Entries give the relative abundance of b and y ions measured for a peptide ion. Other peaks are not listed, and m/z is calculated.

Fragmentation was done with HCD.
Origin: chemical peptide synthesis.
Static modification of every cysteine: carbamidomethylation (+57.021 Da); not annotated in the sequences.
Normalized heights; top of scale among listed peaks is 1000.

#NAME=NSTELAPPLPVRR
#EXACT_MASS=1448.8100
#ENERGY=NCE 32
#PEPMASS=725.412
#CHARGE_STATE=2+
# m/z Relative Ion
175.12 400 y1
202.08 150 b2
303.13 40 b3
369.24 20 y6^2
417.77 770 y7^2
432.17 330 b4
453.29 160 y8^2
509.83 300 y9^2
527.34 110 y4
545.26 170 b5
574.35 50 y10^2
616.29 120 b6
624.87 160 y11^2
668.39 140 y12^2
737.48 120 y6
834.53 1000 y7
905.57 220 y8
1018.65 80 y9
1147.69 40 y10
1275.71 190 b12

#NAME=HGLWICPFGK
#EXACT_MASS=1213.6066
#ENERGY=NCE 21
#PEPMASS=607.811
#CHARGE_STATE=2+
# m/z Relative Ion
147.11 330 y1
195.09 930 b2
204.13 510 y2
308.17 600 b3
448.26 490 y4
494.25 300 b4
721.37 580 y6
767.37 680 b6
907.45 830 y7
1011.49 290 b8
1020.53 730 y8
1068.51 250 b9
1077.56 1000 y9

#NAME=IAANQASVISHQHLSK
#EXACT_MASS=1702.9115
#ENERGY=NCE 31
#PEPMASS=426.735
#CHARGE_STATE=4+
# m/z Relative Ion
147.11 250 y1
185.13 520 b2
234.14 670 y2
256.17 280 b3
317.18 20 y8^3
347.23 230 y3
350.20 20 y9^3
370.21 450 b4
375.21 390 y6^2
379.21 80 y10^3
418.72 930 y7^2
453.24 110 b13^3
475.26 1000 y8^2
484.29 370 y4
498.27 610 b5
507.27 30 y14^3
524.80 340 y9^2
568.31 950 y10^2
569.30 210 b6
603.83 260 y11^2
612.35 320 y5
667.86 30 y12^2
724.88 30 y13^2
749.41 310 y6
755.40 20 b8
760.40 10 y14^2
836.44 770 y7
949.52 360 y8
1048.59 30 y9
1135.62 30 y10
1206.66 20 y11

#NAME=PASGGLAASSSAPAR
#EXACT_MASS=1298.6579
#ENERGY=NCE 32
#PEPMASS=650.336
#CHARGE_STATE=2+
# m/z Relative Ion
169.10 480 b2
175.12 70 y1
256.13 250 b3
313.15 70 b4
343.21 160 y3
370.17 130 b5
414.25 70 y4
483.26 190 b6
501.28 100 y5
554.29 130 b7
566.29 10 y13^2
588.31 190 y6
625.33 60 b8
675.34 560 y7
712.36 20 b9
746.38 810 y8
799.39 40 b10
817.42 1000 y9
930.50 210 y10
957.46 10 b12
987.52 250 y11
1044.54 380 y12
1131.58 920 y13
1202.61 330 y14